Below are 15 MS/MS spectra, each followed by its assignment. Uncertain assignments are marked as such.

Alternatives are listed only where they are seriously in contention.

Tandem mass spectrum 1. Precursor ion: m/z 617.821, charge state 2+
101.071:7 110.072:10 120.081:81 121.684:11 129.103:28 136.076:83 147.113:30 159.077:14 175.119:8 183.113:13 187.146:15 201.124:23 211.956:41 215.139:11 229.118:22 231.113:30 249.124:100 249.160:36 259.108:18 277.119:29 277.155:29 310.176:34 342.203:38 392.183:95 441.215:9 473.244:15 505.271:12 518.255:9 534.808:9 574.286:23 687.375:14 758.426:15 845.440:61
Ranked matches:
1. EFISAITYYK (confidence 0.99)
Chemical formula: C60H87N11O17 | Order not fixed by the main ion series: E1-F2, S4-A5
Annotation: imm F (120.081), y1-H2O (129.103), imm Y (136.076), y1 (147.113), internal-SA (159.077), internal-IS-H2O (183.113), internal-IT-CO (187.146), internal-IS (201.124), internal-IT (215.139), a2 (249.124), b2-H2O (259.108), b2 (277.119), y2 (310.176), y3 (473.244), y4 (574.286), y5 (687.375), y7 (845.440)

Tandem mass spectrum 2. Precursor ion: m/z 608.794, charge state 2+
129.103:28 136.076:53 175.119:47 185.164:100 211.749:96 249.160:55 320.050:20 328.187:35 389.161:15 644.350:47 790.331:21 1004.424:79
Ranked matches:
1. VLDVNENEER (confidence 0.90)
Chemical formula: C49H81N15O21 | Order not fixed by the main ion series: V1-L2, N5-E9
Annotation: y1 (175.119), a2 (185.164), b3 (328.187), y6 (790.331), y8 (1004.424)

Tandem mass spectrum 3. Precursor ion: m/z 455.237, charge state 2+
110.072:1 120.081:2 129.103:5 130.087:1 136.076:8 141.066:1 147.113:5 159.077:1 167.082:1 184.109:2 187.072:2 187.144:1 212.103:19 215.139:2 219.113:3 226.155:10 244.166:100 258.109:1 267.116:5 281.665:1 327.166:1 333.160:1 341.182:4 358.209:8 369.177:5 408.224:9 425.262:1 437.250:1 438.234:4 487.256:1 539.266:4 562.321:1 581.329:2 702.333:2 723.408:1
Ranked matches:
1. ADAATYIGK (confidence 0.90)
Chemical formula: C40H64N10O14 | Order not fixed by the main ion series: A1-D2, T5-G8
Annotation: y1-H2O (129.103), y1-NH3 (130.087), imm Y (136.076), y1 (147.113), a2 (159.077), b2 (187.072), b3 (258.109), y5 (581.329), y7 (723.408)

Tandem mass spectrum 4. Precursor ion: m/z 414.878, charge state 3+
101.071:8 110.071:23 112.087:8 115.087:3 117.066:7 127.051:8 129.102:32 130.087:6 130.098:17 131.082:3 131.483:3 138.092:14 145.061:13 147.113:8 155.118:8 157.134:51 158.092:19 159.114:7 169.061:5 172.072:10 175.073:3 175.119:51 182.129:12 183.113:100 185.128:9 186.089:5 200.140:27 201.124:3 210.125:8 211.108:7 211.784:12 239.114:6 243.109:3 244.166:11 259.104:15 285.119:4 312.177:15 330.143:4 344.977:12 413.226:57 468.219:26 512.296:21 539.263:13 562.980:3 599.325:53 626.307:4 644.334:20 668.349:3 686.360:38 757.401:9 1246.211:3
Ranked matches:
1. QVSGNASSVTHR (confidence 0.99)
Chemical formula: C49H83N19O19 | Order not fixed by the main ion series: Q1-N5
Annotation: a1 (101.071), imm H (110.071), imm R-NH3 (112.087), internal-SG-CO (117.066), internal-SG-H2O (127.051), internal-SG (145.061), y1-NH3 (158.092), internal-GN (172.072), internal-SS (175.073), y1 (175.119), internal-VT-H2O (183.113), internal-NA (186.089), a2 (200.140), internal-VT (201.124), b2-H2O (210.125), b2-NH3 (211.108), internal-TH (239.114), internal-GNA (243.109), internal-SGN (259.104), y2 (312.177), internal-SGNA (330.143), y3 (413.226), b5-H2O (468.219), y4 (512.296), b6-H2O (539.263), y5 (599.325), y6-H2O (668.349), y6 (686.360), y7 (757.401)

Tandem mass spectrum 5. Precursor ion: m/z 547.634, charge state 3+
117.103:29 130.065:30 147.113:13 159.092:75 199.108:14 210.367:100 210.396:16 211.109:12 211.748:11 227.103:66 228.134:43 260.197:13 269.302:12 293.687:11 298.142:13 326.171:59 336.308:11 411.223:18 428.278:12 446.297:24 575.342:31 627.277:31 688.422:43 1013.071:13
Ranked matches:
1. VQPEVWDVLESVIK (confidence 0.90)
Chemical formula: C76H121N17O23 | Order not fixed by the main ion series: V1-Q2, P3-V8, S11-V12
Annotation: y1 (147.113), imm W (159.092), b2-NH3 (211.109), b2 (228.134), y2 (260.197), internal-PEV (326.171), y4 (446.297), y5 (575.342), internal-PEVWD (627.277), y6 (688.422)

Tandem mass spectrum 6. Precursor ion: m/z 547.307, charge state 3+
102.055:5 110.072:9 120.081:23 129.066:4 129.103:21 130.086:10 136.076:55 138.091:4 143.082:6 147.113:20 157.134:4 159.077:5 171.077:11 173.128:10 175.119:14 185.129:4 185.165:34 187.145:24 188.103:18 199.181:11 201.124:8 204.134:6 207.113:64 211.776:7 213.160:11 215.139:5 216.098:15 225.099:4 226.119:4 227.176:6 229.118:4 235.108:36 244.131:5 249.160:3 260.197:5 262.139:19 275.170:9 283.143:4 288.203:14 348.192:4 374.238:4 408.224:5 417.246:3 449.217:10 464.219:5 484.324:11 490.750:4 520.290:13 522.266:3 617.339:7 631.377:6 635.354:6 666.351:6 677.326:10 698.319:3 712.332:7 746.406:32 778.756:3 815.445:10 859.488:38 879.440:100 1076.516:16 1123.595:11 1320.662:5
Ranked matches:
1. KDTNSIFIFNSILK (confidence 0.55)
Annotation: imm F (120.081), y1-H2O (129.103), y1-NH3 (130.086), y1 (147.113), y3 2+ (187.145), b2-H2O (226.119), b2 (244.131), y2 (260.197)

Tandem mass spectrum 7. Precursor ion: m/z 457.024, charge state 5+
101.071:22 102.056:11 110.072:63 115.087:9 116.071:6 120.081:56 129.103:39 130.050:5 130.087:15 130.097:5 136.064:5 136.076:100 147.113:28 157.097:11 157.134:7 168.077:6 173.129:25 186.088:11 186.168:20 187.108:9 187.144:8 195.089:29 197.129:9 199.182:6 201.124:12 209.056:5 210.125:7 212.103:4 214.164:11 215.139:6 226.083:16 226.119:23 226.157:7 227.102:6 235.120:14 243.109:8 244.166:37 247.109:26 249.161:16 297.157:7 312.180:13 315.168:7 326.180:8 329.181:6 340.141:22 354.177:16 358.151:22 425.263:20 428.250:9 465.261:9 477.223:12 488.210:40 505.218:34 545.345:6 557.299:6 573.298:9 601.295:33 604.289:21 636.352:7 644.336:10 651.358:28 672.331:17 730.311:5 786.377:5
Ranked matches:
1. HGYFVPQQFNNPSNPEIHR (confidence 0.90)
Chemical formula: C103H145N31O29 | Order not fixed by the main ion series: H1-G2, P6-N14, P15-E16, H18-R19
Annotation: imm Q (101.071), imm E (102.056), imm H (110.072), imm F (120.081), imm Y (136.076), b2 (195.089), y2 (312.180), y5 2+ (326.180), b3-H2O (340.141), internal-PQQ (354.177), b3 (358.151), y3 (425.263), a4 (477.223), b4 (505.218), b5 (604.289), y5 (651.358)

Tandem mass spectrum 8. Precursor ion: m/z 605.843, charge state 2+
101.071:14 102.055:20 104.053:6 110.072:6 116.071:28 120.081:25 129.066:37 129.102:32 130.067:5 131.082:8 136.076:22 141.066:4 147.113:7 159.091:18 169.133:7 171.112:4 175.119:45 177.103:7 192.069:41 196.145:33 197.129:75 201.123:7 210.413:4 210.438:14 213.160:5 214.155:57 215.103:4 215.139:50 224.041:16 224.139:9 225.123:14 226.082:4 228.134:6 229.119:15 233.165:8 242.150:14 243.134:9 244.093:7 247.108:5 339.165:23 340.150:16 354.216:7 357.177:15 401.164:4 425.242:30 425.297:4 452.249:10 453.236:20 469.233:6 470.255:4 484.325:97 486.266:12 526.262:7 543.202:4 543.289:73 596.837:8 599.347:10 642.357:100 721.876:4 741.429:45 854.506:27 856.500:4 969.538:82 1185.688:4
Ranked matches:
1. NEILSLKHEK (confidence 0.90)
Chemical formula: C53H91N15O17 | Order not fixed by the main ion series: N1-E2, S5-E9
Annotation: imm E (102.055), imm H (110.072), y1-H2O (129.102), y1 (147.113), b2-H2O (226.082), b2 (244.093), b3-H2O (339.165), b3-NH3 (340.150), b3 (357.177), b4-H2O (452.249), b4-NH3 (453.236), b4 (470.255), precursor-H2O 2+ (596.837), y6 (741.429), y7 (854.506)

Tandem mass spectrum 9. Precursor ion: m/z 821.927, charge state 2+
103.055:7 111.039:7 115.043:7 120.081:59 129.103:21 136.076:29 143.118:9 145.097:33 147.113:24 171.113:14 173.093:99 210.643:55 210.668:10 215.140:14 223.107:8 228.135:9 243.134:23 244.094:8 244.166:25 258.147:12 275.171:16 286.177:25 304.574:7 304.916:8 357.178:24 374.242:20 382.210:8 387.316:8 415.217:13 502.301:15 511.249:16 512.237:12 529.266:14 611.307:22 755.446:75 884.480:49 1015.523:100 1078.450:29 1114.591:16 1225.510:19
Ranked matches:
1. TALENVMEGPVQVQK (confidence 0.99)
Chemical formula: C70H119N19O24S | Order not fixed by the main ion series: T1-A2, G9-V11
Annotation: y1-H2O (129.103), a2 (145.097), y1 (147.113), b2 (173.093), internal-LE-CO (215.140), internal-VQ (228.135), internal-LE (243.134), internal-EN (244.094), y2-NH3 (258.147), y2 (275.171), b3 (286.177), internal-LEN (357.178), y3 (374.242), internal-GPVQ (382.210), b4 (415.217), y4 (502.301), b5-H2O (511.249), b5-NH3 (512.237), b5 (529.266), b6-NH3 (611.307), y7 (755.446), y8 (884.480), y9 (1015.523), y10 (1114.591)

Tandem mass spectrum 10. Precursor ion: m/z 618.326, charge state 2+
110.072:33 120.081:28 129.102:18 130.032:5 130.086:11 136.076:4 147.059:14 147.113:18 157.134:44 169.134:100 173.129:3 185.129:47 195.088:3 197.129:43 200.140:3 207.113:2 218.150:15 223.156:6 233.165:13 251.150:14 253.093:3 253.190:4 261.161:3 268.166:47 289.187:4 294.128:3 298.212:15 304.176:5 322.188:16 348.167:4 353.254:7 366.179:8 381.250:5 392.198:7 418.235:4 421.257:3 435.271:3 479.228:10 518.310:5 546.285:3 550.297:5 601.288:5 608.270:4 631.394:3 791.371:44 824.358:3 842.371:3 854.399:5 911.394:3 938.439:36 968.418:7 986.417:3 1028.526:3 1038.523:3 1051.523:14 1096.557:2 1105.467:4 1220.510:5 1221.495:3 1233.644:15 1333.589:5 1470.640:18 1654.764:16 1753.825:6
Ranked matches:
1. ALLFC[+71.0371]AQEAAK (confidence 0.90)
Annotation: imm F (120.081), y1-H2O (129.102), y1-NH3 (130.086), y1 (147.113), a2 (157.134), b2 (185.129), y2-H2O (200.140), y2 (218.150), y3 (289.187), b3 (298.212), y5 (546.285), y7 (791.371), y8 (938.439), y9 (1051.523)

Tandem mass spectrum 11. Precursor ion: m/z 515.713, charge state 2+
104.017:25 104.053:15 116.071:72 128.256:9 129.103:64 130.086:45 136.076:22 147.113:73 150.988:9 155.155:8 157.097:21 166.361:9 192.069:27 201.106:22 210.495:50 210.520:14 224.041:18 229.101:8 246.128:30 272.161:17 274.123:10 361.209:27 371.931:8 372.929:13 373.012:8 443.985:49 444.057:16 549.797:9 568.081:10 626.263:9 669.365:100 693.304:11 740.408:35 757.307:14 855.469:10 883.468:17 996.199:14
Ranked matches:
1. VC[+71.0371]MM[+15.9949]NMSK (confidence 0.55)
2. VC[+71.0371]MMNM[+15.9949]SK (confidence 0.25)
3. VC[+71.0371]M[+15.9949]MNMSK (confidence 0.10)
Annotation under the best match: imm M (104.053), y1-H2O (129.103), y1-NH3 (130.086), y1 (147.113), a2 (246.128), b2 (274.123), y5 (626.263), y6-CH4SO (693.304), y6 (757.307)

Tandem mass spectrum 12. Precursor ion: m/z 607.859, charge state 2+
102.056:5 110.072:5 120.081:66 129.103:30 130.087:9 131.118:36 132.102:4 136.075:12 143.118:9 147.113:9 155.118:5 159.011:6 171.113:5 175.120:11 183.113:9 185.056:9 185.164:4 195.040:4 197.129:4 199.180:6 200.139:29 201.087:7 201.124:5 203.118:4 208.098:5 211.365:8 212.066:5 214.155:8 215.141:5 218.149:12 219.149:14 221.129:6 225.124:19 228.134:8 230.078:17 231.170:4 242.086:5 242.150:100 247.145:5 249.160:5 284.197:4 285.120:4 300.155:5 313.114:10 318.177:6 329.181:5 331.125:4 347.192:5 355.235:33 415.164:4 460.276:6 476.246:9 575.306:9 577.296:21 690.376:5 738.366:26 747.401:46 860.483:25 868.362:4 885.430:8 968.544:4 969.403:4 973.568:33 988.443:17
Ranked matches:
1. LQLIGITGTNGK (confidence 0.99)
Chemical formula: C53H95N15O17 | Order not fixed by the main ion series: L1-Q2, G8-T9, N10-G11
Annotation: y1-H2O (129.103), y1-NH3 (130.087), y1 (147.113), a2 (214.155), b2-NH3 (225.124), b2 (242.150), internal-LIG (284.197), y3 (318.177), internal-GITG (329.181), b3 (355.235), y5 (476.246), y6 (577.296), y7 (690.376), y8 (747.401), y9 (860.483), y10 (973.568)

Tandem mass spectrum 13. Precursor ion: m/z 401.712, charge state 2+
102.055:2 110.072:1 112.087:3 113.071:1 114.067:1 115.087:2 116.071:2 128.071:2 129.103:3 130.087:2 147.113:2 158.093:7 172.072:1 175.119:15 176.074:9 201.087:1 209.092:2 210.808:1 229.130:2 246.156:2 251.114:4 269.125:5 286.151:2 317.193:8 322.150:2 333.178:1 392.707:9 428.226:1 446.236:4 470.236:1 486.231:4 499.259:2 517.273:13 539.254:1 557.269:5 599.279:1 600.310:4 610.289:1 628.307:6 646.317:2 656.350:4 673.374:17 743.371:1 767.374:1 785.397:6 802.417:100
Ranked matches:
1. ERAEAAR (confidence 0.99)
Chemical formula: C31H55N13O12 | Order not fixed by the main ion series: none
Annotation: a1 (102.055), imm R-NH3 (112.087), y1-NH3 (158.093), y1 (175.119), internal-AE (201.087), y2-NH3 (229.130), y2 (246.156), b2-NH3 (269.125), b2 (286.151), y3 (317.193), precursor-H2O 2+ (392.707), y4-H2O (428.226), y4 (446.236), b4 (486.231), y5-H2O (499.259), y5 (517.273), b5-H2O (539.254), b5 (557.269), a6 (600.310), b6-H2O (610.289), b6 (628.307), y6-NH3 (656.350), y6 (673.374), precursor (802.417)

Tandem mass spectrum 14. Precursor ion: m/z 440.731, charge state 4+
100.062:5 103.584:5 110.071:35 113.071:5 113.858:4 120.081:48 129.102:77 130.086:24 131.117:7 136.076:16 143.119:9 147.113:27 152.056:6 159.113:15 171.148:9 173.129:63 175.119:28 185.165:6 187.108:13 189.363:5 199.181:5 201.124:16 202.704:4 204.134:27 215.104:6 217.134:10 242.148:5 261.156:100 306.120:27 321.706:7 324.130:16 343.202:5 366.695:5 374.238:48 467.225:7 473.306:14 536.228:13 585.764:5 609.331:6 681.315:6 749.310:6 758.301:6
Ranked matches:
1. EGHPYFDKDVVVIGGK (confidence 0.90)
Chemical formula: C81H122N20O24 | Order not fixed by the main ion series: E1-H3, P4-V11
Annotation: imm H (110.071), imm F (120.081), y1-H2O (129.102), y1-NH3 (130.086), imm Y (136.076), y1 (147.113), y2-NH3 (187.108), y2 (204.134), internal-DV (215.104), y3 (261.156), b3-H2O (306.120), b3 (324.130), y4 (374.238), y5 (473.306), b9-H2O 2+ (536.228), b10-H2O 2+ (585.764)

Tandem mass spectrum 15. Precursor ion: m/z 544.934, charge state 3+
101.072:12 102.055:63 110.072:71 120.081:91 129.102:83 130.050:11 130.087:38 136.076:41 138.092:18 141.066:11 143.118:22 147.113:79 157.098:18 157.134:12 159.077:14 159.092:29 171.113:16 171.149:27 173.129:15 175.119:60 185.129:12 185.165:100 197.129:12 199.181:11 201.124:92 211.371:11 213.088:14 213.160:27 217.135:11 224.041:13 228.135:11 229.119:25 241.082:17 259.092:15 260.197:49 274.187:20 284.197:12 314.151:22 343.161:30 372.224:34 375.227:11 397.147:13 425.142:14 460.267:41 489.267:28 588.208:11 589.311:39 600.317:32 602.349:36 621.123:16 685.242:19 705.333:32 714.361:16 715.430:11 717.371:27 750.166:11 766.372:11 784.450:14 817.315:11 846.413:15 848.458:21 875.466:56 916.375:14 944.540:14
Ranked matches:
1. VGTELSAEEQEWVR (confidence 0.99)
Chemical formula: C70H109N19O26 | Order not fixed by the main ion series: V1-G2, T3-E8
Annotation: imm Q (101.072), imm E (102.055), a2 (129.102), b2 (157.098), imm W (159.092), y1 (175.119), y2 (274.187), y3 (460.267), y4 (589.311), y5 (717.371), y6 (846.413)

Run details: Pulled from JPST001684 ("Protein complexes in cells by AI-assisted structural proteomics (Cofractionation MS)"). This sample is of Bacillus subtilis subsp. subtilis str. 168 origin. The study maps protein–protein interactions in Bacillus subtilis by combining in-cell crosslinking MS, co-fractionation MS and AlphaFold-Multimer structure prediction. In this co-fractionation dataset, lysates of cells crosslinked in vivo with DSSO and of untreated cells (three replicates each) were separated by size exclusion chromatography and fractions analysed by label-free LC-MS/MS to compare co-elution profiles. Enzyme used for proteolysis: trypsin. Spectra were acquired on Q Exactive.